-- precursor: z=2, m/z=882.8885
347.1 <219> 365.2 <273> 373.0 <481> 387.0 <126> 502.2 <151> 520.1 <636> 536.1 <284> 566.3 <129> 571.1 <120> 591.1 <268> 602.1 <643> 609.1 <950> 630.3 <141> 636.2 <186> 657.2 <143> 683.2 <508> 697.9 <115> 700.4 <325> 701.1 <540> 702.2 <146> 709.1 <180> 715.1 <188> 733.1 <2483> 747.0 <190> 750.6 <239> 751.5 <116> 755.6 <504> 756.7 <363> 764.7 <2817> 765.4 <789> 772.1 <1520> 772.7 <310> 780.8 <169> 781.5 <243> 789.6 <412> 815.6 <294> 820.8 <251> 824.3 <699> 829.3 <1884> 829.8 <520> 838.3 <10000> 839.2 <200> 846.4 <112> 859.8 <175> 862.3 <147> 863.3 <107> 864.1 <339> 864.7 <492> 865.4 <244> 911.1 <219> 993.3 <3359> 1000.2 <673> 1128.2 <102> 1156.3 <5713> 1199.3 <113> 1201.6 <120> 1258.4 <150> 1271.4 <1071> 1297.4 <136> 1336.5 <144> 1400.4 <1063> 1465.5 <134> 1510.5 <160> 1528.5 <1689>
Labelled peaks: 365.2 [y3], 609.1 [y5], 772.1 [y6], 1000.2 [y8], 733.1 [y12++], 789.6 [y13++], 993.3 [b9], 1156.3 [b10], 1271.4 [b11], 1400.4 [b12], 1528.5 [b13], 764.7 [b13++], 838.3 [b14++], 347.1 [y3-H2O], 591.1 [y5-H2O], 829.3 [b14-H2O++]
Hits:
  DAIEHAQDLYDEQFA | 99%
Modifications: none
Elemental formula: C77H109N19O29
Theoretical neutral mass: 1763.7639 Da
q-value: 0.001
Species: Halobacterium salinarum

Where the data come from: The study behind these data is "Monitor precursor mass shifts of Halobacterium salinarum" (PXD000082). The study's record names Halobacterium salinarum and Homo sapiens. Conditions of this sample: strain: NRC-1; material: gas vesicle-depleted cell lysate; medium: complex Halobacterium medium with trace metals (CM+). Protein cleavage by trypsin. Data were collected with CID fragmentation on LTQ Orbitrap. Expect fragment mass errors of up to 0.5 m/z.